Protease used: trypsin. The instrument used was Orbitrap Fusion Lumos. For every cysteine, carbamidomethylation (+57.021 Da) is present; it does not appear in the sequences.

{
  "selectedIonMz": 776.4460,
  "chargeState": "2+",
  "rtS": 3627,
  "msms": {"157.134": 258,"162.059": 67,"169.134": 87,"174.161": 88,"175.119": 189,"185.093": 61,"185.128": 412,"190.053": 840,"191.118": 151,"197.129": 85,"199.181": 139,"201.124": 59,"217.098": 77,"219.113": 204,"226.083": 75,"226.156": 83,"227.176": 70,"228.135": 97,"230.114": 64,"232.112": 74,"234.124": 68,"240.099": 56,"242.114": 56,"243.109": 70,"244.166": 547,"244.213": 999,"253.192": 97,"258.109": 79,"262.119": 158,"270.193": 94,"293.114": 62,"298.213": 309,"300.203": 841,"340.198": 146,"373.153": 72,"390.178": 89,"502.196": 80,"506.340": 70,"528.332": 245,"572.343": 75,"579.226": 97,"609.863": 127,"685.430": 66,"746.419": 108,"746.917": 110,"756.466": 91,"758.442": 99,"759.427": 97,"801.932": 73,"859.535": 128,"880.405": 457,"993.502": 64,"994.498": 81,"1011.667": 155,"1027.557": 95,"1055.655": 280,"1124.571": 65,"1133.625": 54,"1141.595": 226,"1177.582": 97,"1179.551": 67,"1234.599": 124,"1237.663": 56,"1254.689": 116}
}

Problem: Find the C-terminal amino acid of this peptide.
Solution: Lysine, i.e. K.

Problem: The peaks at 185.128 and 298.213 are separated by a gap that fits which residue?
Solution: The separation is 113.085, consistent with leucine or isoleucine (L/I) at residue mass 113.084.

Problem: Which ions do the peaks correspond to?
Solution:
- 244.17: y2
- 572.34: y5
- 685.43: y6
- 1027.56: y9
- 1141.60: y10
- 1254.69: y11
- 185.13: b2
- 298.21: b3
- 226.16: y2-H2O
- 1124.57: y10-NH3
- 1237.66: y11-NH3
- 157.13: a2

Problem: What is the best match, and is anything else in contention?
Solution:
- ALILNNNNINTIPK - confident, 99%

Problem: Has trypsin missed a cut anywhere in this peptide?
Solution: None present.

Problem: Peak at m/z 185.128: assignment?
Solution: Assignment for m/z 185.128: b2, i.e. the first 2 residues (AL), charge 1+.